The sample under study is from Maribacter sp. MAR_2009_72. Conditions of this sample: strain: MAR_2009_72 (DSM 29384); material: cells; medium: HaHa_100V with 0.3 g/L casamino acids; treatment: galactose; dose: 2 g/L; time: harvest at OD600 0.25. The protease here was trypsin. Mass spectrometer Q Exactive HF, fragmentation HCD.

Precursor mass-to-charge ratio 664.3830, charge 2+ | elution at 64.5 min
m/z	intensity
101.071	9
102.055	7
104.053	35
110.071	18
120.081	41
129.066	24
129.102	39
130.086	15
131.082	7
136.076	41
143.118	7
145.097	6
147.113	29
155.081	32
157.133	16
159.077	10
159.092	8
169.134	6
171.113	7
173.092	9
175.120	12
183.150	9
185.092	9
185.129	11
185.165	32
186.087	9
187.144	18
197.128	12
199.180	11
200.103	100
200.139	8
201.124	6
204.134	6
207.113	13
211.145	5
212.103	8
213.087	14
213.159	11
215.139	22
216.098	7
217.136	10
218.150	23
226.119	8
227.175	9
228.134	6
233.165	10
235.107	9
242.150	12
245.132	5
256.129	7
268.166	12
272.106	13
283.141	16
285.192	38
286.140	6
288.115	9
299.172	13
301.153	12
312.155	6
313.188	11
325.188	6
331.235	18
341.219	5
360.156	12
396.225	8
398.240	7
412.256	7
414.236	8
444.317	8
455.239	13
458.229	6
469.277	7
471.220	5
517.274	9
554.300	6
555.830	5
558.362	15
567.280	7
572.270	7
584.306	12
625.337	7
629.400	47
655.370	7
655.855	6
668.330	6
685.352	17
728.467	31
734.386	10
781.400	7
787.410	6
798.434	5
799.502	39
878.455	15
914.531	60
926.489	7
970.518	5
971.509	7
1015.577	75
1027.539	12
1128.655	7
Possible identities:
1. AGALTDAVANIIAK - 0.99
Mods: none | Calculated monoisotopic mass: 1326.7507 Da | Intensity explained: 46% | Cleavages seen: 12 of 13 | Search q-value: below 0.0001 | Order taken from the database: A1-G2
Ions assigned:
  147.11 y1
  218.15 y2
  331.24 y3
  444.32 y4
  558.36 y5
  629.40 y6
  728.47 y7
  799.50 y8
  914.53 y9
  1015.58 y10
  1128.66 y11
  129.07 b2
  200.10 b3
  313.19 b4
  414.24 b5
  129.10 y1-H2O
  130.09 y1-NH3
  200.14 y2-H2O
  201.12 y2-NH3
  555.83 y11-H2O 2+
  396.23 b5-H2O
  101.07 a2
  285.19 a4
  655.37 prec-H2O 2+
  242.15 int(GAL)
  286.14 int(DAV)
  299.17 int(ANI)
  341.22 int(NII)
  398.24 int(VANI)
  412.26 int(ANII)